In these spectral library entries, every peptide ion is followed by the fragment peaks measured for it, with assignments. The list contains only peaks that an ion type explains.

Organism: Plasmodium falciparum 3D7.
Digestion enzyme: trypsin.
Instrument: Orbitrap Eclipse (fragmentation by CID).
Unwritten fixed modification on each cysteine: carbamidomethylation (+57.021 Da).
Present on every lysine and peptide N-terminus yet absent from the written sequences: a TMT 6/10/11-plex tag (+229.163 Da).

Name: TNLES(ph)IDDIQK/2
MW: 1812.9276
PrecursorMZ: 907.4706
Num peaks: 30
331.218 5 b1
376.276 27 y1
445.261 16 b2
487.309 4 y2-NH3
504.335 18 y2
530.350 12 a3
558.345 15 b3
617.419 100 y3
659.394 4 a4
687.388 41 b4
714.434 5 y4-H2O
732.446 66 y4
756.409 24 b5-H3PO4
847.473 20 y5
848.474 21 y5+i
869.490 12 b6-H3PO4
960.557 18 y6
961.559 21 y6+i
984.521 40 b7-H3PO4
1029.578 25 y7-H3PO4
1082.506 17 b7
1099.548 54 b8-H3PO4
1127.558 12 y7
1128.559 13 y7+i
1158.621 13 y8-H3PO4
1197.529 18 b8
1212.631 6 b9-H3PO4
1271.707 5 y9-H3PO4
1340.692 7 b10-H3PO4
1385.750 5 y10-H3PO4
ID confidence: 0.99

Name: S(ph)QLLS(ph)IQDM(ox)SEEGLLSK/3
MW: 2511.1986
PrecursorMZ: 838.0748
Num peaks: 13
376.276 77 y1
463.308 100 y2
558.382 5 y3-H2O
576.392 47 y3
741.379 5 y11²⁺
746.497 15 y5
751.397 24 b4
875.543 6 y6
933.503 20 b6-H3PO4
1061.549 5 b7-H3PO4
1159.533 9 b7
1421.596 11 b9
1637.670 4 b11
ID confidence: 0.95

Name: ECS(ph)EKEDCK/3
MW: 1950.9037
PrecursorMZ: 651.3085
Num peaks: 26
230.170 18 cleaved tag
331.218 5 a1
359.212 16 b1
376.276 9 y1
519.243 8 b2
536.307 100 y2
537.786 4 b5-H3PO4²⁺
569.321 29 y5²⁺
569.822 31 y5²⁺+i
586.775 13 b5²⁺
588.264 29 b3-H3PO4
602.307 19 b6-H3PO4²⁺
624.834 5 y6-H2O²⁺
633.328 4 y3-H2O
633.842 36 y6²⁺
645.306 5 prec-H2O³⁺
645.639 7 prec-NH3³⁺
659.821 72 b7-H3PO4²⁺
660.323 72 b7-H3PO4²⁺+i
668.353 12 y7-H3PO4²⁺
708.810 31 b7²⁺
709.311 34 b7²⁺+i
717.307 13 b4-H3PO4
748.369 9 y8-H3PO4²⁺
780.376 13 y4
815.284 3 b4
ID confidence: 0.99

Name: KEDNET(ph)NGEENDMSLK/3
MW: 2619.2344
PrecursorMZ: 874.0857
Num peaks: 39
358.740 10 b2²⁺
376.276 36 y1
416.253 100 b3²⁺
473.274 9 b4²⁺
489.361 29 y2
537.796 19 b5²⁺
576.393 46 y3
579.315 70 b6-H3PO4²⁺
636.336 32 b7-H3PO4²⁺
664.846 9 b8-H3PO4²⁺
707.434 90 y4
729.368 27 b9-H3PO4²⁺
729.869 29 b9-H3PO4²⁺+i
778.357 18 b9²⁺
793.890 28 b10-H3PO4²⁺
794.392 34 b10-H3PO4²⁺+i
822.461 29 y5
831.499 17 b3
908.425 59 b12-H3PO4²⁺
908.926 78 b12-H3PO4²⁺+i
936.504 33 y6
948.904 8 b12-NH3²⁺
957.414 25 b12²⁺
957.915 37 b12²⁺+i
973.944 7 b13-H3PO4²⁺
1022.928 6 b13²⁺
1023.438 11 b13²⁺+i
1047.536 8 y7-H2O
1057.452 9 b14-H2O²⁺
1065.542 31 y7
1157.619 8 b6-H3PO4
1194.589 8 y8
1251.611 17 y9
1365.656 28 y10
1448.689 7 y11-H3PO4
1691.773 12 y13-H3PO4
1692.779 21 y13-H3PO4+i
1789.765 8 y13
1790.758 12 y13+i
ID confidence: 0.99